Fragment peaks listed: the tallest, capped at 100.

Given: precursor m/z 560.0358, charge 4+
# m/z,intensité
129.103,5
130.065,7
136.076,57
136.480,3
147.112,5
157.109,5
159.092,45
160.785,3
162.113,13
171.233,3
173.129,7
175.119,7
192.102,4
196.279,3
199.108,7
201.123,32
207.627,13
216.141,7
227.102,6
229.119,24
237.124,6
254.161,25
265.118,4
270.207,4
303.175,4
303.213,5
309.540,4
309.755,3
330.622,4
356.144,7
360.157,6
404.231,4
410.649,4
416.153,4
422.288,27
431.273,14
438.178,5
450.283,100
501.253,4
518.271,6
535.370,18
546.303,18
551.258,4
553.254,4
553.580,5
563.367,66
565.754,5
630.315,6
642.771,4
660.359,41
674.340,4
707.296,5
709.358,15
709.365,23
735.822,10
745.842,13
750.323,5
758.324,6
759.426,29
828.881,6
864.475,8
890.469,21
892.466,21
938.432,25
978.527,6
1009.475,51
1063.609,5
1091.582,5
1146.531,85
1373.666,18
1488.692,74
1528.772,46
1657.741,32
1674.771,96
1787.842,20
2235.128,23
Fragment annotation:
450.283 b4
1674.771 y13
1146.531 y9
1488.692 y12
563.367 b5
136.076 Imm-Y
1009.475 y8
1528.772 b13
159.092 Imm-W
1657.741 y13-NH3
422.288 a4
938.432 y7
254.161 b2
709.365 y5
1787.842 y14
1373.666 y11
535.370 a5
546.303 y4
431.273 y3
207.627 y3-NH3^2
864.475 b7
175.119 y1
216.141 y3^2
237.124 y5^3
630.315 y10^2
978.527 b8
828.881 y13-H2O^2
1091.582 b9
157.109 y1-H2O
303.213 y2
438.178 int(HAND)
1063.609 a9
Best match: RPPVIWDNLHANDYDQKR
Probability correct: 99%
Close rivals: none in contention
Calculated mass: 2236.1137 Da | Mass error: +0.2 ppm | Share of listed intensity explained: 70%

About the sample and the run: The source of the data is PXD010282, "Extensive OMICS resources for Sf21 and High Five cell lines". The study's record names Spodoptera frugiperda and Trichoplusia ni. Recorded for this sample: strain: High Five; material: cells; extract: tryptic peptides, high pH reversed-phase prefractionated; method: MaxQuant Andromeda peak list, HCD FTMS. The digestion used trypsin. Fragment peaks have been charge-reduced to 1+ wherever their charge could be determined.